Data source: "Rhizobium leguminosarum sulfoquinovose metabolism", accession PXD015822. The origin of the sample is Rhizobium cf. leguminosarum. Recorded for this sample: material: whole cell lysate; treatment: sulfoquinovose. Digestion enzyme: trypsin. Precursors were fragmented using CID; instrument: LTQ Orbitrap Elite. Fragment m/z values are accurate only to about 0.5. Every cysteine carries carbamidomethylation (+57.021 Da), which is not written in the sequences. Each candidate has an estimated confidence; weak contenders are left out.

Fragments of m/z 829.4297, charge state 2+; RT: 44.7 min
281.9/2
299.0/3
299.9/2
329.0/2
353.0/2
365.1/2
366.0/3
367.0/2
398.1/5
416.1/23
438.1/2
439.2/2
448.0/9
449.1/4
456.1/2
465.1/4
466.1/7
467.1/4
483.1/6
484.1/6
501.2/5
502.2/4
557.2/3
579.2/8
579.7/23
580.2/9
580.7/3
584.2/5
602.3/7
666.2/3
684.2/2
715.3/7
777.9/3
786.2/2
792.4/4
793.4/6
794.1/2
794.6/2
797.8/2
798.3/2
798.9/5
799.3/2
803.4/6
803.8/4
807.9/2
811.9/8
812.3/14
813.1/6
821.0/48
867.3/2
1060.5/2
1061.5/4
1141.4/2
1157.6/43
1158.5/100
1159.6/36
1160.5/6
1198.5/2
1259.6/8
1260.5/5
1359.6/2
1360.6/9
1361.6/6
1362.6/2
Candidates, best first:
1. QGITTPPGNPAYNISK (strong, 90%)
PTMs: none | Theoretical neutral mass: 1656.8471 Da | Mass error: -1.4 ppm | Bond coverage: 3 of 15 | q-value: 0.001 | Measured neutral mass: 1656.845 Da | Order not fixed by the main ion series: Q1-I3, P6-N9, P10-K16
What each peak is: y7 at 792.4, y11 at 1157.6, y11^2+ at 579.7, y13 at 1359.6, b3 at 299.0, b5 at 501.2, b6-18 at 580.2